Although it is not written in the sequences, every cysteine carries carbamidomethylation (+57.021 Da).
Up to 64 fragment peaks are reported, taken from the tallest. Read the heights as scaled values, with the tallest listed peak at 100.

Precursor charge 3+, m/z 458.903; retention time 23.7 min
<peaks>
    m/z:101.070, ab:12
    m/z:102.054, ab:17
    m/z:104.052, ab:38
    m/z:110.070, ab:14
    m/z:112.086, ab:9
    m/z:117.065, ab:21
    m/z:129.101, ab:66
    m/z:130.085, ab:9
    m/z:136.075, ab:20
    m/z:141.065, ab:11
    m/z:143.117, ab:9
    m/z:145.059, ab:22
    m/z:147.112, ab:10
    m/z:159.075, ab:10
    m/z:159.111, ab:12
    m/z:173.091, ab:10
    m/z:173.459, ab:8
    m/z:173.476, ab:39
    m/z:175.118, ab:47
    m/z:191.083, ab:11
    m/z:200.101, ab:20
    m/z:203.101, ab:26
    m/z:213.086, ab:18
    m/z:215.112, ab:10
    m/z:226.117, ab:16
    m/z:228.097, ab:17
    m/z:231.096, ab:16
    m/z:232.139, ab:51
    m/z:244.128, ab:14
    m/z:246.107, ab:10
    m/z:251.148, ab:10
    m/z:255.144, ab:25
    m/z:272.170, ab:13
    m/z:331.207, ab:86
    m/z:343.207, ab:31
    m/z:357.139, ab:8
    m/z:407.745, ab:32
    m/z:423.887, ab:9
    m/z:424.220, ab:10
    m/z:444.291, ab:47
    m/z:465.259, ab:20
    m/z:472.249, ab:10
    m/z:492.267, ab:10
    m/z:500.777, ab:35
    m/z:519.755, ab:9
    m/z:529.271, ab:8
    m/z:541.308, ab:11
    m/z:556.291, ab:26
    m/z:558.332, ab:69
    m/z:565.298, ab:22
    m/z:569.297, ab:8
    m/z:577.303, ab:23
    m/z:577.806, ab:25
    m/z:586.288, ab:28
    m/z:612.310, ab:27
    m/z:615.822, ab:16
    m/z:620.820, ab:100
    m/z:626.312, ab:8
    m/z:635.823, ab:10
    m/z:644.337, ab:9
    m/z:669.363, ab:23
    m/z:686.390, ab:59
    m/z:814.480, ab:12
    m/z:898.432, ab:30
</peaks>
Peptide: SGTEADKQNLVGR - 99%
Modifications: none | Theoretical neutral mass: 1373.6899 Da | Share of listed intensity explained: 55% | Cleavages seen: 12 of 12 | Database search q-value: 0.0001 | Protein: Caspase-6 (H4Q32_029001, A0ABQ8L7Y8) | Taxon: Labeo rohita | Observed mass: 1373.687 Da | Order taken from the database: none
Identified fragments:
<peaks>
    m/z:101.070, ab:12, assignment:imm Q
    m/z:102.054, ab:17, assignment:imm E
    m/z:104.052, ab:38, assignment:?
    m/z:110.070, ab:14, assignment:?
    m/z:112.086, ab:9, assignment:imm R-NH3
    m/z:117.065, ab:21, assignment:a2+
    m/z:129.101, ab:66, assignment:?
    m/z:130.085, ab:9, assignment:?
    m/z:136.075, ab:20, assignment:?
    m/z:141.065, ab:11, assignment:int. GT-H2O
    m/z:143.117, ab:9, assignment:?
    m/z:145.059, ab:22, assignment:b2+
    m/z:147.112, ab:10, assignment:?
    m/z:159.075, ab:10, assignment:int. GT
    m/z:159.111, ab:12, assignment:?
    m/z:173.091, ab:10, assignment:?
    m/z:173.459, ab:8, assignment:?
    m/z:173.476, ab:39, assignment:?
    m/z:175.118, ab:47, assignment:y1+
    m/z:191.083, ab:11, assignment:?
    m/z:200.101, ab:20, assignment:?
    m/z:203.101, ab:26, assignment:int. TE-CO
    m/z:213.086, ab:18, assignment:int. TE-H2O
    m/z:215.112, ab:10, assignment:y2-NH3+
    m/z:226.117, ab:16, assignment:?
    m/z:228.097, ab:17, assignment:b3-H2O+
    m/z:231.096, ab:16, assignment:int. TE
    m/z:232.139, ab:51, assignment:y2+
    m/z:244.128, ab:14, assignment:int. DK
    m/z:246.107, ab:10, assignment:b3+
    m/z:251.148, ab:10, assignment:?
    m/z:255.144, ab:25, assignment:?
    m/z:272.170, ab:13, assignment:?
    m/z:331.207, ab:86, assignment:y3+
    m/z:343.207, ab:31, assignment:?
    m/z:357.139, ab:8, assignment:b4-H2O+
    m/z:407.745, ab:32, assignment:y7++
    m/z:423.887, ab:9, assignment:?
    m/z:424.220, ab:10, assignment:?
    m/z:444.291, ab:47, assignment:y4+
    m/z:465.259, ab:20, assignment:y8++
    m/z:472.249, ab:10, assignment:?
    m/z:492.267, ab:10, assignment:y9-NH3++
    m/z:500.777, ab:35, assignment:y9++
    m/z:519.755, ab:9, assignment:?
    m/z:529.271, ab:8, assignment:?
    m/z:541.308, ab:11, assignment:y5-NH3+
    m/z:556.291, ab:26, assignment:y10-H2O++
    m/z:558.332, ab:69, assignment:y5+
    m/z:565.298, ab:22, assignment:y10++
    m/z:569.297, ab:8, assignment:?
    m/z:577.303, ab:23, assignment:?
    m/z:577.806, ab:25, assignment:?
    m/z:586.288, ab:28, assignment:?
    m/z:612.310, ab:27, assignment:?
    m/z:615.822, ab:16, assignment:y11++
    m/z:620.820, ab:100, assignment:?
    m/z:626.312, ab:8, assignment:?
    m/z:635.823, ab:10, assignment:y12-NH3++
    m/z:644.337, ab:9, assignment:y12++
    m/z:669.363, ab:23, assignment:y6-NH3+
    m/z:686.390, ab:59, assignment:y6+
    m/z:814.480, ab:12, assignment:y7+
    m/z:898.432, ab:30, assignment:?
</peaks>
Another precursor seems to contribute: MSVRPSQGGEAPR (3+), giving y2+ 272.17, y3+ 343.21, y4+ 472.25, y5+ 529.27, y6+ 586.29, y9+ 898.43

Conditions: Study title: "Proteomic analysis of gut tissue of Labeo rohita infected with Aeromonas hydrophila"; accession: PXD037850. This sample is of Labeo rohita origin. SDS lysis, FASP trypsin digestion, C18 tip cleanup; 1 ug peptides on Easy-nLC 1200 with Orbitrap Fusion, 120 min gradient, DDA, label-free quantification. Sample details: material: intestine tissue; treatment: vehicle (PBS injection); time: 48 hours post infection. The digestion used trypsin. Instrument and fragmentation method: Orbitrap Fusion, HCD.